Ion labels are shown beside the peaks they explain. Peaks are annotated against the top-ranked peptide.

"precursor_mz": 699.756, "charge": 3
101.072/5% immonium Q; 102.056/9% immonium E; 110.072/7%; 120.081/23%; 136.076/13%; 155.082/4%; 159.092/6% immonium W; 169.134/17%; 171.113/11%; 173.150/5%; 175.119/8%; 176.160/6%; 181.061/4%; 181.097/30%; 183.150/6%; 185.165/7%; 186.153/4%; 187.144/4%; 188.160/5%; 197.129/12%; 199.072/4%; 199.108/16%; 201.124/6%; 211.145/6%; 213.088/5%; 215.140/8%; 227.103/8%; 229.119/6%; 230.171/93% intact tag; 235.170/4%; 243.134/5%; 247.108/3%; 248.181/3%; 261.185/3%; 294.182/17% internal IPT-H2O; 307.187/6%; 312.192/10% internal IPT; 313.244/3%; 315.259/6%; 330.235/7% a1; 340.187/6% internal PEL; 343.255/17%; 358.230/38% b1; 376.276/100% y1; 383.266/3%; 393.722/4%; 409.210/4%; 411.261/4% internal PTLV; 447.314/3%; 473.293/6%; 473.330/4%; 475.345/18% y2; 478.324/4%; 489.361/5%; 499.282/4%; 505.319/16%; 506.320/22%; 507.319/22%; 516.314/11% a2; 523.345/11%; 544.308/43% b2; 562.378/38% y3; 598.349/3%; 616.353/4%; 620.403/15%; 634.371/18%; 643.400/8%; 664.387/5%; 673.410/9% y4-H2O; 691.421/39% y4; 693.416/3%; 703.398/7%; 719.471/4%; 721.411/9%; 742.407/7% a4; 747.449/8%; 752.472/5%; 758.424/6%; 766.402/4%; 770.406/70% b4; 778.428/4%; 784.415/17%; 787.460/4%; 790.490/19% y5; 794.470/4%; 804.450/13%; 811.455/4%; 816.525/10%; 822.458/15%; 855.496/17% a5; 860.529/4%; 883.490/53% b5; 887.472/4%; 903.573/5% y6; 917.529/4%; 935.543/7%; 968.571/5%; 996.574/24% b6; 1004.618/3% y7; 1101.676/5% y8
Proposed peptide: [TMT6plex]-QWPELIPTLVESVK[TMT6plex]
Match confidence: 99%
Competing matches: none found
Modifications: a TMT 6/10/11-plex tag on the N-terminus and a TMT 6/10/11-plex tag on K14 | Monoisotopic mass: 2096.2287 Da | Share of listed intensity explained: 53% | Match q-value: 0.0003 | Source protein: Importin-11 (Ipo11, Q8K2V6) | Protein positions: 124-137 | Organism: Mus musculus

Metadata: The sample originates from Mus musculus. Sample conditions: material: skeletal muscle. Proteins were subjected to digestion with trypsin. Instrument of acquisition: Q Exactive HF.